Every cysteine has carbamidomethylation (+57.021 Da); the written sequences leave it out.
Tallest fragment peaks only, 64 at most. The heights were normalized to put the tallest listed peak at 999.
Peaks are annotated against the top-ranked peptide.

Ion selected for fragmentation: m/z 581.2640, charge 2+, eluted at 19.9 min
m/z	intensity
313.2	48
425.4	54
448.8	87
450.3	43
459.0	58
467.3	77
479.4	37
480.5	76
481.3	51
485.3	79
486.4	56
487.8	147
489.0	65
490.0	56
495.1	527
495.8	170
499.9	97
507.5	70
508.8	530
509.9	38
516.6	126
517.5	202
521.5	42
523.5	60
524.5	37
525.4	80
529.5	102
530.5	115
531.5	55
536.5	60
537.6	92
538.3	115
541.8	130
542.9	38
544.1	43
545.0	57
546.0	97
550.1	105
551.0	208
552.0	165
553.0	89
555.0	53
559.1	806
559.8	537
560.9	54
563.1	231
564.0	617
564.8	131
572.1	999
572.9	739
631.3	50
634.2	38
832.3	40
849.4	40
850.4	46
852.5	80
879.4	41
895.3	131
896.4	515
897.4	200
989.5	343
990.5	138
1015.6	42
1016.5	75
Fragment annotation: no assignments
Call: no reliable match

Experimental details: The sample was prepared from Homo sapiens. Recorded for this sample: strain: HEK293 (protein source); material: recombinant deubiquitinated TOP2B protein, gel band; treatment: ERK2 kinase; method: nano C18 LC-MS/MS, LTQ-Orbitrap Velos Pro, CID top-10. Enzyme used for proteolysis: trypsin. Spectra were acquired by CID fragmentation. Fragment m/z values are accurate only to about 0.5.